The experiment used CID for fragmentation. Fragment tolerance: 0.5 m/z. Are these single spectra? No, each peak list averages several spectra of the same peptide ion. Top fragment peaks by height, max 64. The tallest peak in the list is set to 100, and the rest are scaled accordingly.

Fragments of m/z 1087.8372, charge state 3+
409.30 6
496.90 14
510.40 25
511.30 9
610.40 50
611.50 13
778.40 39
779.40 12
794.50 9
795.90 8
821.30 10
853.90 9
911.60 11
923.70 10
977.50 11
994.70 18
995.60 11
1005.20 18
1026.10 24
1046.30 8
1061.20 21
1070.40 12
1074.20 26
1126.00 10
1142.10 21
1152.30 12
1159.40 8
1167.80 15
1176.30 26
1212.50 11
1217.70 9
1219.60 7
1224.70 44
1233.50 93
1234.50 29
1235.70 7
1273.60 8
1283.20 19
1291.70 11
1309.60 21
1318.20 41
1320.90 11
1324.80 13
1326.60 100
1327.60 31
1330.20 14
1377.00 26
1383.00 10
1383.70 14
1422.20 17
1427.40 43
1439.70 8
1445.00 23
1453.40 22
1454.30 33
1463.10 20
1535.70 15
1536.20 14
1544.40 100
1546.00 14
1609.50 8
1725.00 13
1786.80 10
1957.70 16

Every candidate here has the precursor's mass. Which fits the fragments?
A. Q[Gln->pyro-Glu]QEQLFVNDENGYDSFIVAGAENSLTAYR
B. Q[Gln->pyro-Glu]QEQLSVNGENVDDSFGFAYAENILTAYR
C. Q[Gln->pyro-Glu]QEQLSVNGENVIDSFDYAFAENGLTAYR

Pick C, Q[Gln->pyro-Glu]QEQLSVNGENVIDSFDYAFAENGLTAYR. b and y ions matched in the spectrum: 7 for A, 12 for B and 18 for C.

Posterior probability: 99%
Peak identities:
y3: 409.30
y4: 510.40
y7: 794.50
y8: 923.70
y9: 994.70
y11: 1212.50
y15: 1725.00
y22(2+): 1233.50
y23(2+): 1283.20
y24(2+): 1326.60
b5: 610.40
b12: 1309.60
b19(2+): 1061.20
b25(2+): 1377.00
b26(2+): 1427.40
b27(2+): 1463.10
b28(2+): 1544.40
y16-H2O(2+): 911.60
y21-H2O(2+): 1167.80
y22-H2O(2+): 1224.70
b7-H2O: 778.40
b23(2+) or b12-H2O: 1291.70
y4 iso1: 511.30
b5 iso1: 611.50
b7-H2O iso1: 779.40
y9 iso1: 995.60